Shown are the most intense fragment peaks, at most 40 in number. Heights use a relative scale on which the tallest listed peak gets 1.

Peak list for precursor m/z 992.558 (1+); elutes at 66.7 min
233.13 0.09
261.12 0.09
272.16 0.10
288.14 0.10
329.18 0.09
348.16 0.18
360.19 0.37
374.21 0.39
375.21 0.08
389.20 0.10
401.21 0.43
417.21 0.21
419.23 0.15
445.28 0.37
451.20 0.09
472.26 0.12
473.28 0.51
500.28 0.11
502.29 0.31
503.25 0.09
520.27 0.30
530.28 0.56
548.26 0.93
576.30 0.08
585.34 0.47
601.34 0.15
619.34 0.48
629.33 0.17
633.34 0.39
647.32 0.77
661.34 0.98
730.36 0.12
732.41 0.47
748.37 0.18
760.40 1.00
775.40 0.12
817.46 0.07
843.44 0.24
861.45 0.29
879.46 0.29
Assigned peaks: internal-PY-CO at 233.13 | internal-PY at 261.12 | internal-VGM at 288.14 | internal-PYV at 360.19 | b3 at 374.21 | b3 M+1 at 375.21 | internal-PYVG at 417.21 | a4 at 445.28 | internal-YVGM at 451.20 | b4 at 473.28 | y5 at 520.27 | b5 at 530.28 | y6-H2O at 601.34 | y6 at 619.34 | a6 at 633.34 | internal-PYVGMV at 647.32 | b6 at 661.34 | a7 at 732.41 | b7 at 760.40 | b8-H2O at 843.44 | b8 at 861.45 | y8 at 879.46
Candidate: LPYVGMVTI, strong, 90%; PYVGMVTII, very weak, 10%
The fragments do not clearly separate these candidates.
Chemical formula: C47H77N9O12S | Intensity explained: 68% | Bonds covered: 7 of 8 | Protein: Signal peptidase complex catalytic subunit SEC11C (SEC11C, Q9BY50) | Location: 158-166

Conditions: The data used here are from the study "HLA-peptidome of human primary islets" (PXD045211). The analysed material came from Homo sapiens. Recorded for this sample: material: pancreatic islets; clinical group: non-diabetic donor; treatment: none (untreated); extract: HLA class I-bound peptides (W6/32 immunoprecipitation). The experiment did not involve protease digestion of the sample. Run on timsTOF SCP.